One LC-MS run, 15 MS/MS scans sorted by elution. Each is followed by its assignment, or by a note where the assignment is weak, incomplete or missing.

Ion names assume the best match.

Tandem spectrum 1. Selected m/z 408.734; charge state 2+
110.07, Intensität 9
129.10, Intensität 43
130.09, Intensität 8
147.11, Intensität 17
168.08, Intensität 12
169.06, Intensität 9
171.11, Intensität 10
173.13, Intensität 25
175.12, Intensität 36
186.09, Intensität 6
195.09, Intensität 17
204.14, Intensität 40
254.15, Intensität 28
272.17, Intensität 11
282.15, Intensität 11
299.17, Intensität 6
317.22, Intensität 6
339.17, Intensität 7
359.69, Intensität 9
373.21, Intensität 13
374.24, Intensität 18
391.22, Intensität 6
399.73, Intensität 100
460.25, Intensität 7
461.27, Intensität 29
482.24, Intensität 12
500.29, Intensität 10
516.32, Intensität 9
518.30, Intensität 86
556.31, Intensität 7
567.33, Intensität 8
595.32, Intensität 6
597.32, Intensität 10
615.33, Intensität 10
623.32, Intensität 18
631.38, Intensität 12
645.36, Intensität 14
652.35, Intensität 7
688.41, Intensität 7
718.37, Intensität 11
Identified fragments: {"147.11": "y1", "204.14": "y2", "317.22": "y3", "374.24": "y4", "461.27": "y5", "518.30": "y6", "631.38": "y7", "688.41": "y8", "186.09": "b2", "299.17": "b3", "129.10": "y1-H2O", "130.09": "y1-NH3", "500.29": "y6-H2O", "168.08": "b2-H2O", "169.06": "b2-NH3", "282.15": "b3-NH3", "339.17": "b4-NH3", "482.24": "b6-H2O", "595.32": "b7-H2O", "652.35": "b8-H2O", "399.73": "parent-H2O++", "171.11": "internal GI"}
Proposed sequence: QGIGSGLGK
Posterior probability: 99%

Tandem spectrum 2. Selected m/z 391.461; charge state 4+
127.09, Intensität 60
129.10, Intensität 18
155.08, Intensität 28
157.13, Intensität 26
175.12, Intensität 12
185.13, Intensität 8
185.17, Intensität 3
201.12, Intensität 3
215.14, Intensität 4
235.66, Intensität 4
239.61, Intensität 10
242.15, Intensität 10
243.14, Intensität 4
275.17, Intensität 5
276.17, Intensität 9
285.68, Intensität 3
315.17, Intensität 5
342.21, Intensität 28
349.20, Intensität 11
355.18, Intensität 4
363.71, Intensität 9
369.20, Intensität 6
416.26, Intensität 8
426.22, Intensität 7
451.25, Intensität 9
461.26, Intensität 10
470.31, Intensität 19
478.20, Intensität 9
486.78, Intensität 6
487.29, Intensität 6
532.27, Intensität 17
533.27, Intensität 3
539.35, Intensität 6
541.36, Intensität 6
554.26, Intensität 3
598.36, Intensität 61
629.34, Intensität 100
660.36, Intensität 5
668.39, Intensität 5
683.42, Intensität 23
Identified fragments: {"175.12": "y1", "369.20": "y3", "660.36": "y5", "451.25": "y8++", "486.78": "y9++", "155.08": "b2", "478.20": "b5", "239.61": "b5++", "127.09": "a2", "242.15": "internal LAG"}
Proposed sequence: PGHADLAGALKYGHR
Posterior probability: 99%

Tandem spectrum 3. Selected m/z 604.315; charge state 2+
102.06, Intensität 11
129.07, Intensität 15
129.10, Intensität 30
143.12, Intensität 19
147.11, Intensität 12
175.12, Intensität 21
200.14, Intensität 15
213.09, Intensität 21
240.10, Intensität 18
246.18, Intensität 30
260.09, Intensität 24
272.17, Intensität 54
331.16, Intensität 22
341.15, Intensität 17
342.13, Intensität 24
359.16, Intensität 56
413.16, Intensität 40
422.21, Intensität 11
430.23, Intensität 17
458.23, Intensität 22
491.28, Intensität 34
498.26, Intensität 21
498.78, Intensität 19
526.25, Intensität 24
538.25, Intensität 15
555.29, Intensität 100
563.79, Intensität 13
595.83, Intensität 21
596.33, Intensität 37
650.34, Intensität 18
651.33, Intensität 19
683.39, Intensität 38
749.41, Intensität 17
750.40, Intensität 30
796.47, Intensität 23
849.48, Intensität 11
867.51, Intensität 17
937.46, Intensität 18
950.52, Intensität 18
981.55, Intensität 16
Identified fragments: {"147.11": "y1", "422.21": "y4", "359.16": "b3", "458.23": "b4", "129.10": "y1-H2O", "240.10": "b2-H2O", "341.15": "b3-H2O", "342.13": "b3-NH3", "102.06": "a1", "331.16": "a3", "430.23": "a4"}
Proposed sequence: EQTVVIN[+0.9840]GMSK as its M+1 isotope
Posterior probability: 35%
Runners-up: EQTVVINGMSK as its M+2 isotope (prob. 15%)

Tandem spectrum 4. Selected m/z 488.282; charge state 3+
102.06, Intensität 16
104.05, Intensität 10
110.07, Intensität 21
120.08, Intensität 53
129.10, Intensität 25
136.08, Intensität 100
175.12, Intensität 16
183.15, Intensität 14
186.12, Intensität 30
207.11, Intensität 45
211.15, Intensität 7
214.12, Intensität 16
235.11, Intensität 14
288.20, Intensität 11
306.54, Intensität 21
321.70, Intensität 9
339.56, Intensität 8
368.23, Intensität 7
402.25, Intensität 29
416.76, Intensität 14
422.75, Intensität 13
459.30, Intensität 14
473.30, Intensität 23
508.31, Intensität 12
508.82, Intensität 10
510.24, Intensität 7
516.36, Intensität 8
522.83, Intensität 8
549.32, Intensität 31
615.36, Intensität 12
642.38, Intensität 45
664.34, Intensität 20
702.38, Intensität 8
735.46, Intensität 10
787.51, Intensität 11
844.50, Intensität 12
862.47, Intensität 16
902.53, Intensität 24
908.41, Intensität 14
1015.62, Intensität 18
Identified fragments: {"516.36": "y4", "902.53": "y8", "1015.62": "y9", "508.31": "y9++", "235.11": "b2", "129.10": "y1-H2O", "207.11": "a2", "136.08": "Y immonium"}
Proposed sequence: AYNVLD[+14.0157]GTVIQKK
Posterior probability: 20%
Runners-up: AYNVLDGTVIQK[+14.0157]K (prob. 5%)

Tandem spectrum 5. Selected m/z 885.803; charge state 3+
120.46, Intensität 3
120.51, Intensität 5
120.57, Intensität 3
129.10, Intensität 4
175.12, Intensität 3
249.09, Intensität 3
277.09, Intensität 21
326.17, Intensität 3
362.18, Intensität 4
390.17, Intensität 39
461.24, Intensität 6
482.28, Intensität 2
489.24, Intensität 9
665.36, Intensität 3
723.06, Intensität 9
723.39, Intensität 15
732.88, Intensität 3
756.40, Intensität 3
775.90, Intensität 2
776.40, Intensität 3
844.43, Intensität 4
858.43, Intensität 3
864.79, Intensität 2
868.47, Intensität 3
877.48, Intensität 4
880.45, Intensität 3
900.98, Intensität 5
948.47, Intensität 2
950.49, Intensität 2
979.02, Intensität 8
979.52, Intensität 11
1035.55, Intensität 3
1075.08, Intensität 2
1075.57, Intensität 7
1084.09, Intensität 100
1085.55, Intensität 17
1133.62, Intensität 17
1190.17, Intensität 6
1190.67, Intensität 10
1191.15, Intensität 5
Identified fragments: -
Proposed sequence: no peptide assigned

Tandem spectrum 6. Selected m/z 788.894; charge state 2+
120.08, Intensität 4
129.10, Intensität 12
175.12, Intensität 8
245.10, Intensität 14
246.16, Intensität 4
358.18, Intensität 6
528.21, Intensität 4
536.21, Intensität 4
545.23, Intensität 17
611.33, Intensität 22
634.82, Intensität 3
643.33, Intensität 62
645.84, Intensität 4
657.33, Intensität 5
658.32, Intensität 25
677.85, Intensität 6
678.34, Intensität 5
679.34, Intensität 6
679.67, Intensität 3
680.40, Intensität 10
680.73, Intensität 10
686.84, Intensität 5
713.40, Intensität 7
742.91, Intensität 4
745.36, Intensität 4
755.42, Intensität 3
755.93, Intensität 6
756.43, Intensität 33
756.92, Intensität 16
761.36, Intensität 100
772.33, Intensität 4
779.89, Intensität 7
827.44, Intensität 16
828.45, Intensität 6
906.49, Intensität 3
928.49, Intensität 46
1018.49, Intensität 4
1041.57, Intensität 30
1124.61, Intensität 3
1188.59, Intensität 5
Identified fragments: {"175.12": "y1", "246.16": "y2", "713.40": "y7", "827.44": "y8", "928.49": "y9", "1041.57": "y10", "643.33": "y12++", "686.84": "y13++", "536.21": "b5", "1124.61": "y11-CH4SO", "611.33": "y12-CH4SO++", "634.82": "y12-NH3++", "677.85": "y13-H2O++", "678.34": "y13-NH3++", "779.89": "parent-H2O++", "358.18": "internal PM[+15.9949]I", "120.08": "F immonium"}
Proposed sequence: FGSPM[+15.9949]ITNDGVT[-18.0106]IAR
Posterior probability: 45%
Runners-up: FGSPM[+15.9949]ITND[-18.0106]GVTIAR (prob. 40%)

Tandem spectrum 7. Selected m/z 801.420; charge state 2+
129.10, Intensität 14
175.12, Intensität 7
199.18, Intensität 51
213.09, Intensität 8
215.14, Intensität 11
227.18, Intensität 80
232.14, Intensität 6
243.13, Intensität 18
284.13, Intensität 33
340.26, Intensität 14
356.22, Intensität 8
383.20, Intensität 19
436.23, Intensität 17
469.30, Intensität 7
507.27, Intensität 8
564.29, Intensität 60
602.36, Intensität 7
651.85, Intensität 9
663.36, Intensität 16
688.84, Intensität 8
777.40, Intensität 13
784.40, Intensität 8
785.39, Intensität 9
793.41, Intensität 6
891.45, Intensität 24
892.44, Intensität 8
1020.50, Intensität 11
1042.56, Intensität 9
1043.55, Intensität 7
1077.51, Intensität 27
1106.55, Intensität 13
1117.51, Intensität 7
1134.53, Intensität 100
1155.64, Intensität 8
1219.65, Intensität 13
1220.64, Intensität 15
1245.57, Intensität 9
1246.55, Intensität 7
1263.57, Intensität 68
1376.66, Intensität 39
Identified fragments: {"175.12": "y1", "602.36": "y5", "1106.55": "y9", "1219.65": "y10", "213.09": "b2", "284.13": "b3", "383.20": "b4", "1042.56": "y9-CH4SO", "1155.64": "y10-CH4SO", "1220.64": "y10 13C"}
Proposed sequence: DPAVLEM[+15.9949]IDVAKER
Posterior probability: 80%

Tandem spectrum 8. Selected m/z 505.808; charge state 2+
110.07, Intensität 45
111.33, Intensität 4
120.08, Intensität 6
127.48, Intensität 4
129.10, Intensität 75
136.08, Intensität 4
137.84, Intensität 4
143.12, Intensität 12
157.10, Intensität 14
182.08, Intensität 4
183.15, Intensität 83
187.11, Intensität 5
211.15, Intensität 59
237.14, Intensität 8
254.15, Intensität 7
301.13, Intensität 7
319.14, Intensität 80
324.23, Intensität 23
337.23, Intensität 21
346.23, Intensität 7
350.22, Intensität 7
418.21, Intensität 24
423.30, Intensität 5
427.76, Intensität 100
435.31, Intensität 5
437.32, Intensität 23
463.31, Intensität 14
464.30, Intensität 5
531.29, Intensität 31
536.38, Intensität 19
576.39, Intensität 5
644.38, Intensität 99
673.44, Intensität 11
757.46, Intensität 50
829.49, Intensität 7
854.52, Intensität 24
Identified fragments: {"182.08": "y1", "319.14": "y2", "418.21": "y3", "531.29": "y4", "644.38": "y5", "757.46": "y6", "854.52": "y7", "427.76": "y7++", "157.10": "b2", "254.15": "b3", "301.13": "y2-H2O", "129.10": "a2", "183.15": "internal PL-CO", "211.15": "internal PL", "237.14": "internal VH", "324.23": "internal PLI", "350.22": "internal LVH", "423.30": "internal VPLI", "437.32": "internal PLIL", "463.31": "internal ILVH", "536.38": "internal PLILV", "673.44": "internal PLILVH", "110.07": "H immonium", "136.08": "Y immonium"}
Proposed sequence: GVPLILVHY
Posterior probability: 99%

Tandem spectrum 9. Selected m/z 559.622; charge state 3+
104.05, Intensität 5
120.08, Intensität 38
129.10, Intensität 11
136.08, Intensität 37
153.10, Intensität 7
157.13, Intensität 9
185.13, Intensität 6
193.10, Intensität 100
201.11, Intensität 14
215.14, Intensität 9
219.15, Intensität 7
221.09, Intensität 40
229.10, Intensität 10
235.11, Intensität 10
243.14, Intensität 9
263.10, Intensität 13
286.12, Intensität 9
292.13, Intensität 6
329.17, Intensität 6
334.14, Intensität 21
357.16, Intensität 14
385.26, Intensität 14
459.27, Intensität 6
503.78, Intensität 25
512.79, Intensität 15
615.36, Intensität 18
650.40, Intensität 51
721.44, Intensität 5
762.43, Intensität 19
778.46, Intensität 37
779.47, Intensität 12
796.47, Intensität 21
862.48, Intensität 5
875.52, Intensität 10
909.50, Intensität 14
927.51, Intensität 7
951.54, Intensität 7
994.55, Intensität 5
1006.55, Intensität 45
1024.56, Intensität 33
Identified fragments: {"385.26": "y3", "796.47": "y8", "927.51": "y9", "1024.56": "y10", "512.79": "y10++", "221.09": "b2", "292.13": "b3", "650.40": "y6-H2O", "721.44": "y7-H2O", "778.46": "y8-H2O", "909.50": "y9-H2O", "1006.55": "y10-H2O", "503.78": "y10-H2O++", "193.10": "a2", "201.11": "internal PM-CO", "229.10": "internal PM", "235.11": "internal YA", "263.10": "internal DF", "286.12": "internal PMG", "334.14": "internal ADF", "357.16": "internal PMGA", "104.05": "M immonium", "120.08": "F immonium", "136.08": "Y immonium"}
Proposed sequence: GYADFVPMGAST[-18.0106]IPLR
Posterior probability: 20%
Runners-up: GYADFVPMGAS[-18.0106]TIPLR (prob. 20%)

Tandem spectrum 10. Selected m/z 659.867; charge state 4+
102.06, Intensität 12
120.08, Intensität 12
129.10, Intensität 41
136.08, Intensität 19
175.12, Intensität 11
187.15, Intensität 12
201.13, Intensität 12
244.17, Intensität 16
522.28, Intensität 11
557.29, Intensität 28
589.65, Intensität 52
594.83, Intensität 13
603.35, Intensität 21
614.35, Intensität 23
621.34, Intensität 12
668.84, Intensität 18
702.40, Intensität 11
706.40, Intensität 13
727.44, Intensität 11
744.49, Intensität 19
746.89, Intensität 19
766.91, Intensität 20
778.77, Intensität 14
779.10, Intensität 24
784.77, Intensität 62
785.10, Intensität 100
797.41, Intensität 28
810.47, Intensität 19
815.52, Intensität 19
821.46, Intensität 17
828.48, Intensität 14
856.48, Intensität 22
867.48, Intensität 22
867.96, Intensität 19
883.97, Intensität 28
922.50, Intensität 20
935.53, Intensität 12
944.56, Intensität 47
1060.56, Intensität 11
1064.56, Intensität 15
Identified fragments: {"935.53": "y8", "1064.56": "y9", "668.84": "y12++", "746.89": "y14++", "797.41": "y15++", "744.49": "b6", "815.52": "b7", "944.56": "b8", "129.10": "y1-H2O", "102.06": "E immonium", "120.08": "F immonium"}
Proposed sequence: IRFLTLAEVTGVSGQEGD[+14.0157]FEVKVK
Posterior probability: 20%
Runners-up: IRFLTLAEVTGVSGQEGDFE[+14.0157]VKVK (prob. 10%); IRFLTLAEVTGVSGQEGDFEVK[+14.0157]VK (prob. 5%)

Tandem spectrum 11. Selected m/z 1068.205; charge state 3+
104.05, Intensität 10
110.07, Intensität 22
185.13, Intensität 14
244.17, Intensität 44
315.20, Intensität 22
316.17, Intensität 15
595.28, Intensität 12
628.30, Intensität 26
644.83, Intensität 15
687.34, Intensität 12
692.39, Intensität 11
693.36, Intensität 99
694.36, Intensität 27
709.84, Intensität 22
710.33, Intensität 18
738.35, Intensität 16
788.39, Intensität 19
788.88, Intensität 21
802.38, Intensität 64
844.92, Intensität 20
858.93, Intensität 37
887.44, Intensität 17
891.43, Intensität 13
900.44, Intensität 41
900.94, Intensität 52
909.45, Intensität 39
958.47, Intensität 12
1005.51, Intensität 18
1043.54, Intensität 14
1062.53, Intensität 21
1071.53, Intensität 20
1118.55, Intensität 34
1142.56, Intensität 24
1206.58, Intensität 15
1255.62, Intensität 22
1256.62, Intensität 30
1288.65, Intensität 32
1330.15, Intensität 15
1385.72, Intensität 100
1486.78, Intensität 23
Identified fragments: -
Proposed sequence: none found

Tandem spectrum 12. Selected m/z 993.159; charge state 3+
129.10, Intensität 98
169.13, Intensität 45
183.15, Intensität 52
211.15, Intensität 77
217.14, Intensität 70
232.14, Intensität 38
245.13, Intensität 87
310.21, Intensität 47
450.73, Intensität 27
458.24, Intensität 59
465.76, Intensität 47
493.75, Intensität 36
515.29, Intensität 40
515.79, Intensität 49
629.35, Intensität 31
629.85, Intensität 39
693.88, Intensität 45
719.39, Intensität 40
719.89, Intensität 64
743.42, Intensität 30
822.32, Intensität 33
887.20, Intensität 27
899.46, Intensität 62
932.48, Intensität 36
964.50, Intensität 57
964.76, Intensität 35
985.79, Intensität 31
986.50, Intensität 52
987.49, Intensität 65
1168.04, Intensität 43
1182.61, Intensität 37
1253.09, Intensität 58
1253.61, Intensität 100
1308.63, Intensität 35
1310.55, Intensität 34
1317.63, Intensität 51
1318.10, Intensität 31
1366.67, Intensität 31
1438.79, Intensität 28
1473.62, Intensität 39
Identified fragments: {"822.32": "y6", "1310.55": "y11", "1473.62": "y12", "1168.04": "y19++", "1253.09": "y21++", "1366.67": "y23++", "245.13": "b2", "743.42": "b7", "1308.63": "y22-NH3++", "217.14": "a2"}
Proposed sequence: LMVQGLTLENYLKYSNSTVEEMEER as its M+1 isotope
Posterior probability: 90%

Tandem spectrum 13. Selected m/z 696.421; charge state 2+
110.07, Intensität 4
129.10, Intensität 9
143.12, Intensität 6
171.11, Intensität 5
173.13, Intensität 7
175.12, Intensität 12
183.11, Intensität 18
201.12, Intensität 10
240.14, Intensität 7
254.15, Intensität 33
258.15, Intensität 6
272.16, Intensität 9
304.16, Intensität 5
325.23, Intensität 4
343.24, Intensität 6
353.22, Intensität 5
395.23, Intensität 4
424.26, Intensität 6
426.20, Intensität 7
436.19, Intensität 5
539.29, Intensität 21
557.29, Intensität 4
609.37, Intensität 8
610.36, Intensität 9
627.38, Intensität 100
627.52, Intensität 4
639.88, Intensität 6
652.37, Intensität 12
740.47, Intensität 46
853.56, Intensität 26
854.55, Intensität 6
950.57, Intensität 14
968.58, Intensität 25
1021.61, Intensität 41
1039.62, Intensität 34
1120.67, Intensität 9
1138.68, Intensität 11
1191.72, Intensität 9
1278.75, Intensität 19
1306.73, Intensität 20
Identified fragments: {"175.12": "y1", "304.16": "y2", "627.38": "y5", "740.47": "y6", "853.56": "y7", "950.57": "y8", "1021.61": "y9", "1120.67": "y10", "1191.72": "y11", "1278.75": "y12", "639.88": "y12++", "201.12": "b2", "272.16": "b3", "539.29": "b6", "652.37": "b7", "609.37": "y5-H2O", "610.36": "y5-NH3", "183.11": "b2-H2O", "254.15": "b3-H2O", "353.22": "b4-H2O", "424.26": "b5-H2O", "173.13": "a2", "143.12": "internal AV-CO", "171.11": "internal AV", "240.14": "internal SAV-H2O", "258.15": "internal SAV", "395.23": "internal AD[-18.0106]LL"}
Proposed sequence: ISAVAD[-18.0106]LLPILER
Posterior probability: 70%

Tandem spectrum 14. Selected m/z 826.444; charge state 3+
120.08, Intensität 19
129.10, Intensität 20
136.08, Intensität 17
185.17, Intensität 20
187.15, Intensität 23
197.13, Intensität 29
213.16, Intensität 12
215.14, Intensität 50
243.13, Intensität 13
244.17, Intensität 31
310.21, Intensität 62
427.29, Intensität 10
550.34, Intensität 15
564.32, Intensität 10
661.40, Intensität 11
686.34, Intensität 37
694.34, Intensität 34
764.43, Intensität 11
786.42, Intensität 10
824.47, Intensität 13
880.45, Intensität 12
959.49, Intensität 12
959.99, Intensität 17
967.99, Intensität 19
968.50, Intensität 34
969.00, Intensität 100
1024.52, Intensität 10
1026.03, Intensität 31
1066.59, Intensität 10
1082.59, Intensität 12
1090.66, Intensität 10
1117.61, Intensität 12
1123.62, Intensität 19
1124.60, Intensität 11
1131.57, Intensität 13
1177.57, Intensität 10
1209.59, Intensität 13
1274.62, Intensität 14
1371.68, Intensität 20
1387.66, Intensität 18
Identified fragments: {"244.17": "y2", "786.42": "y6", "1177.57": "y9", "1274.62": "y10", "1387.66": "y11", "694.34": "y11++", "969.00": "y16++", "1026.03": "y17++", "215.14": "b2", "427.29": "b4", "1090.66": "b10", "129.10": "y1-H2O", "959.99": "y16-H2O++", "197.13": "b2-H2O", "310.21": "b3-H2O", "187.15": "a2", "185.17": "internal LV-CO", "213.16": "internal LV", "550.34": "internal PPKIN", "120.08": "F immonium"}
Proposed sequence: ITLVNPPKINP[+15.9949]PFDEFFFTPK
Posterior probability: 35%

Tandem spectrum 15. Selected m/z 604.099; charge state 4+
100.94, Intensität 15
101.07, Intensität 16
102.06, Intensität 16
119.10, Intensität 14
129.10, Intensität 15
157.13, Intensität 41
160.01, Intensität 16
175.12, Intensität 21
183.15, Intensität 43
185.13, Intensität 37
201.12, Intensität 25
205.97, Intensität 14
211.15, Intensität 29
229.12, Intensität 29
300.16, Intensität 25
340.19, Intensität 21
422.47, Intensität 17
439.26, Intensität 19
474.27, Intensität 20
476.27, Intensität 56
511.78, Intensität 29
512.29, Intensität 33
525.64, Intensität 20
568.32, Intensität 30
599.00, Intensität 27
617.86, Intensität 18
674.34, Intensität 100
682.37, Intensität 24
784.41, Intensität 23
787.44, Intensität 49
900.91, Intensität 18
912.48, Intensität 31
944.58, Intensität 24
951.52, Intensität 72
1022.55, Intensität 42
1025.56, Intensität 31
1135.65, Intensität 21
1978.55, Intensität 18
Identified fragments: -
Proposed sequence: not identified

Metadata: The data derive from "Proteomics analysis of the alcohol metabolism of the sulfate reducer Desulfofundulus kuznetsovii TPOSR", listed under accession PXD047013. The sample comes from Desulfofundulus sp. TPOSR. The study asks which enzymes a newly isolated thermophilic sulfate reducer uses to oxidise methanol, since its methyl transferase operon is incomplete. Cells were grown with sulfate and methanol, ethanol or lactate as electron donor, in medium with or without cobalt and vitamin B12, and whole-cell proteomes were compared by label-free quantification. Conditions of this sample: strain: TPOSR (DSM 110707); genome: GCF_011393055.1; material: cells; treatment: lactate (20 mM) as electron donor; time: mid-exponential phase. Peptides were produced with trypsin as the protease. The fragmentation method was HCD, and the measurements were made on Orbitrap Exploris 480.